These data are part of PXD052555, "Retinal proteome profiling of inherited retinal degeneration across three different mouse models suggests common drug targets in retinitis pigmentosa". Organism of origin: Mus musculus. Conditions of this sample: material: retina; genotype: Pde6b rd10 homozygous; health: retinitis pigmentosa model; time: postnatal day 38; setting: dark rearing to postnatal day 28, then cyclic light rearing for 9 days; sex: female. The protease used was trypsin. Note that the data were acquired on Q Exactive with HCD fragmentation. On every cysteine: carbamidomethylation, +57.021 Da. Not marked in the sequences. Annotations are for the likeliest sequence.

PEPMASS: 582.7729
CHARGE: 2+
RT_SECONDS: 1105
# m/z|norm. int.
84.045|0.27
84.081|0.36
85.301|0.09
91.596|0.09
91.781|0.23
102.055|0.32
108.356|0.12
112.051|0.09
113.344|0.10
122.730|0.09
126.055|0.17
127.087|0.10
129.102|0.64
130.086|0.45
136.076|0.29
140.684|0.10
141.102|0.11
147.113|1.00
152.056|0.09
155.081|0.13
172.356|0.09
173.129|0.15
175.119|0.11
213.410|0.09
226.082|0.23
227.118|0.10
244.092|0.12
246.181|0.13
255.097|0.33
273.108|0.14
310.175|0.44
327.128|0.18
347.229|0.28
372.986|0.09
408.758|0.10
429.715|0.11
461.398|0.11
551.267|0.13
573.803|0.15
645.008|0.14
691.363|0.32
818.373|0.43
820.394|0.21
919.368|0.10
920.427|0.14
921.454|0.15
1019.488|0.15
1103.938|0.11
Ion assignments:
imm E-H2O: 84.045
imm K-NH3: 84.081
a1: 102.055
y1-H2O: 129.102
y1-NH3: 130.086
y1: 147.113
b2-H2O: 226.082
b2: 244.092
b3-H2O: 327.128
y3: 347.229
y6: 691.363
y7: 820.394
y8: 921.454
Peptide: ENTEENTSLK 0.99
Mods: none; Calculated monoisotopic mass: 1163.5306 Da; Precursor error: +0.5 ppm; Matched intensity: 47%; Bonds covered: 5 of 9; Source protein: A-kinase anchor protein SPHKAP (Sphkap, Q6NSW3); Location: 286-295; Measured neutral mass: 1163.531 Da; Order taken from the database: E1-N2, E5-T7, S8-L9